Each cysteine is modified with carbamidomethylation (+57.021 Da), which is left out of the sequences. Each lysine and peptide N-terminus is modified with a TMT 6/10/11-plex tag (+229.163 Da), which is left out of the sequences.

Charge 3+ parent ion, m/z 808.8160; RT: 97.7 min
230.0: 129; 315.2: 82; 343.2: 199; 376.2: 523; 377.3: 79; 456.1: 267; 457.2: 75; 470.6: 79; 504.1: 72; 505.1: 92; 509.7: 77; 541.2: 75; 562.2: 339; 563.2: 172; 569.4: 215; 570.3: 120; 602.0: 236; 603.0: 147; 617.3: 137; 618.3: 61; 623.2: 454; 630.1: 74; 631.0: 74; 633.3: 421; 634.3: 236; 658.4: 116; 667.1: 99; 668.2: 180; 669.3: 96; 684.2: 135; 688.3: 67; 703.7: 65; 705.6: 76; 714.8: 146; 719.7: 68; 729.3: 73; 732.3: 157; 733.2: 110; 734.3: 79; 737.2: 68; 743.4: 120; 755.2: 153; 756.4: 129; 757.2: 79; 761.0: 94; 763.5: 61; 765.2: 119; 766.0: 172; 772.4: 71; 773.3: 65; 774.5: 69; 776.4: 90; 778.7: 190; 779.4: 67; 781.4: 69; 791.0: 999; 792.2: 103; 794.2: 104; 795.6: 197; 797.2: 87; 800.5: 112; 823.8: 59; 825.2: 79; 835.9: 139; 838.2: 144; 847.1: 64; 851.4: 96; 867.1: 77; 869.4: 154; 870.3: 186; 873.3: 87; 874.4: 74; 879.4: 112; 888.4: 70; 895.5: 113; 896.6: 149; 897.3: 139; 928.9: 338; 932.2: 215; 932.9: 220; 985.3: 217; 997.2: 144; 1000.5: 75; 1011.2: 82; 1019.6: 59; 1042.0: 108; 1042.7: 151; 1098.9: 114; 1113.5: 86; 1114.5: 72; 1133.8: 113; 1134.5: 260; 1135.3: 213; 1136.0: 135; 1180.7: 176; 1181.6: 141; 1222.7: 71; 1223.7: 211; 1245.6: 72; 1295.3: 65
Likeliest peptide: no confident match

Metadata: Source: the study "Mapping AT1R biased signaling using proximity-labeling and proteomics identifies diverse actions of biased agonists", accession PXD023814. This one is from Homo sapiens. Proteins were cut into peptides with trypsin. Peptide fragmentation: CID. Expect fragment mass errors of up to 0.5 m/z.